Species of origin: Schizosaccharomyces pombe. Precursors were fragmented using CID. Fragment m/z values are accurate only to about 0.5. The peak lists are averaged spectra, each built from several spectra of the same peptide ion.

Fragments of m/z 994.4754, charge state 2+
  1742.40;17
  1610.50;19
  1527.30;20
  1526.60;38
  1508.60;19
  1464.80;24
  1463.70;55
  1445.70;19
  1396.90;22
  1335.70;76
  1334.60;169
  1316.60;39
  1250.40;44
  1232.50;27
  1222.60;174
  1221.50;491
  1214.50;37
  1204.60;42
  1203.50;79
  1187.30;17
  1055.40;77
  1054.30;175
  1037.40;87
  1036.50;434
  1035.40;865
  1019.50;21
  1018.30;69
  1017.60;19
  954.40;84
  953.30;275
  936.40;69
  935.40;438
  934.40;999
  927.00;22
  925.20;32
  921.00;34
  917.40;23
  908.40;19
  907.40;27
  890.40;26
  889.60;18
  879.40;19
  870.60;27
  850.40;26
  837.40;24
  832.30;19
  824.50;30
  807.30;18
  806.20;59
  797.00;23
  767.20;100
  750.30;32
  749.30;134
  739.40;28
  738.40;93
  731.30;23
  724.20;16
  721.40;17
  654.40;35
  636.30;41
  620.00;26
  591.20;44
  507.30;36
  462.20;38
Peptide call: ETFFELWTPVFESEAR
Probability: 0.99
Also possible: none in contention
Formula: C94H130N20O28
Monoisotopic mass: 1986.9363 Da
Bonds covered: 9 of 15
Peak identities:
- 934.40: y8
- 1035.40: y9
- 1221.50: y10
- 935.40: y8+i
- 1036.50: y9+i
- 953.30: b7
- 1054.30: b8
- 1222.60: y10+i
- 1334.60: y11
- 749.30: b6-H2O
- 767.20: b6
- 738.40: y6
- 954.40: b7+i
- 1203.50: y10-H2O
- 1055.40: b8+i
- 1335.70: y11+i
- 1018.30: y9-NH3
- 1463.70: y12
- 1250.40: b10
- 591.20: y5
- 636.30: b5-H2O
- 1316.60: y11-H2O
- 462.20: y4
- 1526.60: b12
- 507.30: b4-H2O
- 654.40: b5
- 750.30: b6-H2O+i
- 1232.50: b10-H2O
- 1464.80: y12+i
- 837.40: y7
- 917.40: y8-NH3
- 1445.70: y12-H2O
- 1508.60: b12-H2O